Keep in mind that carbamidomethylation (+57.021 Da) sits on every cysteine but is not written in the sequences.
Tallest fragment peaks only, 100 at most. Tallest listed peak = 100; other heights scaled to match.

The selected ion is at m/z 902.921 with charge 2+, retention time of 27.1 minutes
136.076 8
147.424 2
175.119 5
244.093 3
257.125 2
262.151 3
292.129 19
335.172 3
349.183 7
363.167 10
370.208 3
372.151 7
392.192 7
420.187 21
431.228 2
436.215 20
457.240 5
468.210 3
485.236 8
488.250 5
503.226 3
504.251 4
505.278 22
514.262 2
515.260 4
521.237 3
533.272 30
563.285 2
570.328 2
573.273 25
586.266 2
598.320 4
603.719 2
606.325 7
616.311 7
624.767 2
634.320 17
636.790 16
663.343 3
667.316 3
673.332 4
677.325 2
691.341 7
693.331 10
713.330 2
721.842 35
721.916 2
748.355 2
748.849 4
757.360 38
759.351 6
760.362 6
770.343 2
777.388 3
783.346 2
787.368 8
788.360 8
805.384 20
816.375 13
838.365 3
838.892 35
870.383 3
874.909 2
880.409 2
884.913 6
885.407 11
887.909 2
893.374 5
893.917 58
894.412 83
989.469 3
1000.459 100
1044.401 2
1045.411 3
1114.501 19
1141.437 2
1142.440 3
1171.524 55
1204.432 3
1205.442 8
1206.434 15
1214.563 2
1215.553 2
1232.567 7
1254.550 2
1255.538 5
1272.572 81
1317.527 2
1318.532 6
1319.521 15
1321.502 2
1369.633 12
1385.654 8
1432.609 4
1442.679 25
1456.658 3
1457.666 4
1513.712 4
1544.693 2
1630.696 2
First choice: GAYAGITGNPSGWHSSSR
Conf.: firm, 99%
Also possible: n/a
Modified residues: none; Cleavages seen: 15 of 17; Observed mass: 1803.827 Da; Residues whose order the peaks leave open: G1-A2, P10-S11
Fragment assignments:
| m/z | ion |
|---|---|
| 136.076 | imm(Y) |
| 175.119 | y1 |
| 262.151 | y2 |
| 292.129 | b3 |
| 335.172 | a4 |
| 349.183 | y3 |
| 363.167 | b4 |
| 392.192 | a5 |
| 420.187 | b5 |
| 436.215 | y4 |
| 505.278 | a6 |
| 515.260 | b6-H2O |
| 533.272 | b6 |
| 573.273 | y5 |
| 586.266 | y11(2+) |
| 606.325 | a7 |
| 616.311 | b7-H2O |
| 634.320 | b7 |
| 636.790 | y12(2+) |
| 663.343 | a8 |
| 673.332 | b8-H2O |
| 691.341 | b8 |
| 693.331 | y13(2+) |
| 713.330 | y14-NH3(2+) |
| 721.842 | y14(2+) |
| 748.355 | y15-H2O(2+) |
| 748.849 | y15-NH3(2+) |
| 757.360 | y15(2+) |
| 759.351 | y6 |
| 777.388 | a9 |
| 787.368 | b9-H2O |
| 788.360 | b9-NH3 |
| 805.384 | b9 |
| 816.375 | y7 |
| 838.892 | y16(2+) |
| 885.407 | b10-NH3 |
| 893.917 | prec-H2O(2+) |
| 894.412 | prec-NH3(2+) |
| 989.469 | b11 |
| 1000.459 | y9 |
| 1114.501 | y10 |
| 1171.524 | y11 |
| 1214.563 | b13-H2O |
| 1215.553 | b13-NH3 |
| 1232.567 | b13 |
| 1254.550 | y12-H2O |
| 1255.538 | y12-NH3 |
| 1272.572 | y12 |
| 1369.633 | b14 |
| 1385.654 | y13 |
| 1442.679 | y14 |
| 1456.658 | b15 |
| 1457.666 | b15 13C |
| 1513.712 | y15 |

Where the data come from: Sample conditions: run type: standard. Frag. method: HCD. Source: synthetic peptides.